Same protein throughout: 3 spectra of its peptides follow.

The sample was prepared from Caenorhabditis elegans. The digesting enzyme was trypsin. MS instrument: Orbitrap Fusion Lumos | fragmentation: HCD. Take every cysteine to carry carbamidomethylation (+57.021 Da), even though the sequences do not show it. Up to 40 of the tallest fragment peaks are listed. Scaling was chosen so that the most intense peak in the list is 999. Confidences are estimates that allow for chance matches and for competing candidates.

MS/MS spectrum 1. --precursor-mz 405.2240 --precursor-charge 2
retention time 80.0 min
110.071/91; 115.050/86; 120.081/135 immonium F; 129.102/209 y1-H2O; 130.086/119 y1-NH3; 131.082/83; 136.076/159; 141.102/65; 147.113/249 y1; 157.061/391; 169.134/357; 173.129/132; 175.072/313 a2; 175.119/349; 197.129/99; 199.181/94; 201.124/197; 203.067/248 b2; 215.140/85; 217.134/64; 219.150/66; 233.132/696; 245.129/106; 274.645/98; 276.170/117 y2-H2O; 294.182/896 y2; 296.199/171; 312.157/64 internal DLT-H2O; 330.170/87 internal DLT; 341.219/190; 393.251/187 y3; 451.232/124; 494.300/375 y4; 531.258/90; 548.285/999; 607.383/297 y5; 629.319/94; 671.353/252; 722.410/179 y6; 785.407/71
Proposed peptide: SDLTVFK [99%]

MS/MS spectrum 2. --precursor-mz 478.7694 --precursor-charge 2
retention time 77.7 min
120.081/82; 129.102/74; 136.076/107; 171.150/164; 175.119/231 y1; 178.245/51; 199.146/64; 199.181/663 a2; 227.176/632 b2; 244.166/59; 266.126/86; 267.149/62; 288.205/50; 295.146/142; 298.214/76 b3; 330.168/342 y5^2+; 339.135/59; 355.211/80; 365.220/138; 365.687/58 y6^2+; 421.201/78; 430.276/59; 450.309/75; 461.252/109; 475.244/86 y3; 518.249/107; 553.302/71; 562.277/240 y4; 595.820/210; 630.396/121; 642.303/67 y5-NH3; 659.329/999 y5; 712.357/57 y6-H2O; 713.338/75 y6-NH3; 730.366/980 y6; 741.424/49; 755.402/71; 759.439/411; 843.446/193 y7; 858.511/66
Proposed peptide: ILAPSWNR [99%]

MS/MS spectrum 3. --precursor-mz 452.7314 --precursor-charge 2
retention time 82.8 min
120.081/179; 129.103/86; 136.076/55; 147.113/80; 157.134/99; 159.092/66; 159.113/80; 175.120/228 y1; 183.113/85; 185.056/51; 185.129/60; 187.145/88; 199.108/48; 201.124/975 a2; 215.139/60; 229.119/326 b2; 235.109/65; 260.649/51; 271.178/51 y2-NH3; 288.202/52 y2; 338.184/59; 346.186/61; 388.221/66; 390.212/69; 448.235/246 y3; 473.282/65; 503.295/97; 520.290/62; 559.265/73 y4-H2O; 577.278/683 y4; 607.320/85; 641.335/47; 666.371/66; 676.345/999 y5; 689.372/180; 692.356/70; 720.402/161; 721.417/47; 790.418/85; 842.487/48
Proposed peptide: DLVECLR [98%]

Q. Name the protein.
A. Glucose-6-phosphate 1-dehydrogenase (gspd-1, Q27464).

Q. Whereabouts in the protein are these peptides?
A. DLVECLR (15-21), SDLTVFK (75-81), ILAPSWNR (226-233).

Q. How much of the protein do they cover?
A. 4% (22 of 522 residues).